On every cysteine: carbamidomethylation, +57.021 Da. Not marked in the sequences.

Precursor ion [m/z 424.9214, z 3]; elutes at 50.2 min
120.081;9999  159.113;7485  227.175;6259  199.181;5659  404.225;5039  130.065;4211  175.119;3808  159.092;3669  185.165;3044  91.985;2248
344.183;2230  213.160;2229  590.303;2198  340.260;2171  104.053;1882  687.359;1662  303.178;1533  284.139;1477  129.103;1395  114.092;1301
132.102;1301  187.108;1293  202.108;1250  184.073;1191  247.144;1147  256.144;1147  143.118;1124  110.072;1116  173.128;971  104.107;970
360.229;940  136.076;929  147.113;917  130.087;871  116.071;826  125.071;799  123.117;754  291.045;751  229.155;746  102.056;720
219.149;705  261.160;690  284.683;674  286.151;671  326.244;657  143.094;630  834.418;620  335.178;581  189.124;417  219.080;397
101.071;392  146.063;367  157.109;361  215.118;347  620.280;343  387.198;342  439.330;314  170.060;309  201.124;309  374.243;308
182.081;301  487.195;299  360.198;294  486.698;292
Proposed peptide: LLIVFPWTQR, 99%
Mods: none | Formula: C63H97N15O13 | Calculated monoisotopic mass: 1271.7390 Da | Mass error: +2.6 ppm | Share of listed intensity explained: 58% | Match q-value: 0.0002 | Neutral mass: 1271.742 Da
Peaks accounted for: 101.071 immonium Q, 120.081 immonium F, 157.109 y(1)-18, 159.092 immonium W, 175.119 y(1), 185.165 internal-IV-28, 199.181 a(2), 213.160 internal-IV, 219.149 internal-VF-28, 227.175 b(2), 247.144 internal-VF, 256.144 internal-PW-28, 284.139 internal-PW, 286.151 y(2)-17, 303.178 y(2), 326.244 internal-LIV, 335.178 y(5)-18^2, 340.260 b(3), 344.183 y(5)^2, 360.229 internal-IVF, 387.198 y(3)-17, 404.225 y(3), 439.330 b(4), 590.303 y(4), 687.359 y(5)

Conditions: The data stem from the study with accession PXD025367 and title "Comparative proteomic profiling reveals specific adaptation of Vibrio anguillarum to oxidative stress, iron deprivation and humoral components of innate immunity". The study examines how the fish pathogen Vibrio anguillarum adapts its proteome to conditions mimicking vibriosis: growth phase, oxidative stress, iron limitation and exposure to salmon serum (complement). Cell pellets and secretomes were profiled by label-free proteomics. Conditions of this sample: organism: Vibrio anguillarum. Proteins were digested with trypsin. Spectra from Q Exactive, fragmentation method HCD.